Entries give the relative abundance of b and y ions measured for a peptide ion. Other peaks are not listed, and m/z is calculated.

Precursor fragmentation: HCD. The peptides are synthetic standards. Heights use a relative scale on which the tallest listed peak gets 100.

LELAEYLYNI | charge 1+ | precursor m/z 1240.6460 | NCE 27
243.1339 9 b2
246.1448 7 y2
356.2180 11 b3
409.2082 8 y3
427.2551 9 b4
522.2922 5 y4
556.2977 23 b5
685.3555 11 y5
719.3610 100 b6
832.4451 72 b7
885.4352 3 y7
995.5084 41 b8
1109.5514 16 b9

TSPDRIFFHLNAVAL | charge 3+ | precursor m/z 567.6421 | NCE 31
132.1019 40 y1
189.0870 6 b2
203.1390 30 y2
551.2775 16 b9++
607.8195 13 b10++
664.8409 61 b11++
670.3519 1 b6
700.3595 100 b12++
749.8937 27 b13++
756.9197 2 y13++
785.4122 14 b14++
817.4203 3 b7
964.4887 5 b8
1101.5476 3 b9
1214.6317 1 b10

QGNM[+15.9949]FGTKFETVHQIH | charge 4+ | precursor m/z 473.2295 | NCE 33
156.0768 100 y1
186.0873 3 b2
267.6428 51 y4++
269.1608 20 y2
300.1302 2 b3
317.1770 5 y5++
337.5067 2 y8+++
367.7008 12 y6++
380.2050 21 y9+++
397.2194 18 y3
413.8875 5 y10+++
432.2221 9 y7++
432.8947 20 y11+++
481.9175 15 y12+++
505.7563 27 y8++
514.2369 3 b9++
530.9293 5 y13+++
534.2783 45 y4
620.3276 6 y10++
633.3467 7 y5
648.8384 15 y11++
722.3726 5 y12++
734.3944 9 y6
863.4370 6 y7
1010.5054 5 y8

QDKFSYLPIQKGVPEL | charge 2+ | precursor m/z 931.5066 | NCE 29
244.0928 3 b2
261.1445 6 y2
358.1973 100 y3
372.1878 4 b3
457.2657 2 y4
519.2562 7 b4
606.2882 3 b5
642.3821 12 y6
703.3774 4 b12++
752.9116 6 b13++
769.3515 4 b6
770.4407 4 y7
801.4379 1 b14++
809.9638 3 y14++
865.9592 3 b15++
882.4356 12 b7
980.5775 34 y9
1092.5724 2 b9
1093.6616 6 y10
1220.6310 3 b10
1256.7249 3 y11
1343.7570 5 y12
1348.7260 2 b11
1405.7474 2 b12
1490.8253 4 y13
1504.8158 25 b13

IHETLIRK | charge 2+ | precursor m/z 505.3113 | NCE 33
147.1128 17 y1
251.1503 47 b2
303.2139 2 y2
380.1928 11 b3
416.2980 3 y3
432.2585 4 b7++
448.7693 100 y7++
529.3820 6 y4
630.4297 39 y5
759.4723 96 y6
896.5312 5 y7

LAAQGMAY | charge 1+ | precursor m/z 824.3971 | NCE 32
182.0812 12 y1
185.1284 100 b2
253.1183 39 y2
256.1656 44 b3
384.1588 7 y3
384.2242 22 b4
441.1802 11 y4
441.2456 34 b5
569.2388 11 y5
572.2861 21 b6
640.2759 8 y6
643.3232 12 b7

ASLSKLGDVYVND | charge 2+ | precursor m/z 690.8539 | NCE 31
134.0448 4 y1
159.0764 8 b2
248.0877 100 y2
272.1605 4 b3
347.1561 18 y3
359.1925 8 b4
386.7136 2 b8++
436.2478 3 b9++
487.2875 7 b5
510.2195 6 y4
517.7795 4 b10++
600.3715 15 b6
657.3930 5 b7
772.4199 18 b8
871.4883 60 b9
1022.5153 3 y9
1034.5516 59 b10
1109.5474 7 y10
1133.6201 20 b11
1222.6313 3 y11

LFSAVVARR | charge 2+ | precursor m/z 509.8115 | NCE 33
175.1190 100 y1
261.1598 51 b2
300.7007 5 y5++
331.2201 5 y2
336.2192 10 y6++
348.1918 21 b3
379.7352 47 y7++
402.2572 13 y3
419.2289 11 b4
453.2694 88 y8++
501.3256 50 y4
518.2973 9 b5
600.3940 27 y5
671.4311 24 y6
758.4631 81 y7
844.5040 28 b8
905.5316 16 y8

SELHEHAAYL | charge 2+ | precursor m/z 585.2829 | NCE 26
132.1019 8 y1
217.0819 14 b2
295.1652 54 y2
330.1660 2 b3
367.1668 9 b6++
402.6854 31 b7++
420.7036 4 y7++
437.2395 3 y4
438.2039 100 b8++
467.2249 5 b4
477.2456 10 y8++
519.7356 75 b9++
574.2984 3 y5
596.2675 6 b5
703.3409 5 y6
733.3264 13 b6
804.3635 23 b7
840.3999 11 y7
875.4006 91 b8
953.4839 7 y8
1038.4640 14 b9